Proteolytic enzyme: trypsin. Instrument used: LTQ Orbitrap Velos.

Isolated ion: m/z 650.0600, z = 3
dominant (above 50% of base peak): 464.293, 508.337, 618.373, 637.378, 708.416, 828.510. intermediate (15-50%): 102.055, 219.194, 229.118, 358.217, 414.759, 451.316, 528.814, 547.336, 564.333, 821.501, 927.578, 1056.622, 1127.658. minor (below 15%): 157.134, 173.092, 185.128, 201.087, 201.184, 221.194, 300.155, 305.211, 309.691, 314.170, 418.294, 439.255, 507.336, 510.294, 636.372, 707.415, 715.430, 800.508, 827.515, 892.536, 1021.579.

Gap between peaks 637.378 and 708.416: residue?
Gap: 71.038 | Match: alanine (A) | Residue mass: 71.037

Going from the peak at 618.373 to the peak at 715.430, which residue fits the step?
The interval measures 97.057 and matches proline (P), residue mass 97.053.

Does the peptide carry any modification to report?
Yes, list an iTRAQ 8-plex tag on the N-terminus, deamidation on Q7 and an iTRAQ 8-plex tag on K13.

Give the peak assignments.
451.316 (y1+); 508.337 (y2+); 637.378 (y3+); 708.416 (y4+); 821.501 (y5+); 892.536 (y6+); 1021.579 (y7+); 418.294 (b1+); 547.336 (b2+); 618.373 (b3+); 715.430 (b4+); 828.510 (b5+); 927.578 (b6+); 1056.622 (b7+); 1127.658 (b8+); 157.134 (internal-AL-CO); 173.092 (internal-EA-CO); 185.128 (internal-AL); 201.087 (internal-EA); 229.118 (internal-VQ(+0.98)); 300.155 (internal-VQ(+0.98)A); 314.170 (internal-Q(+0.98)AL); 439.255 (internal-PIVQ(+0.98)); 102.055 (Imm-E); 305.211 (cleaved tag)

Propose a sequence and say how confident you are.
(+304.21)-LEAPIVQ(+0.98)ALAEGK(+304.21)
Confidence in the match: 0.99

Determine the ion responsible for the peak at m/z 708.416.
That peak, m/z 708.416, is y4+: the last 4 residues (AEGK), charge 1+.

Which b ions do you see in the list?
b1, b2, b3, b4, b5, b6, b7 and b8.

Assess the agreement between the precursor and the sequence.
Theory gives m/z 650.0573; the error is then +4.1 ppm.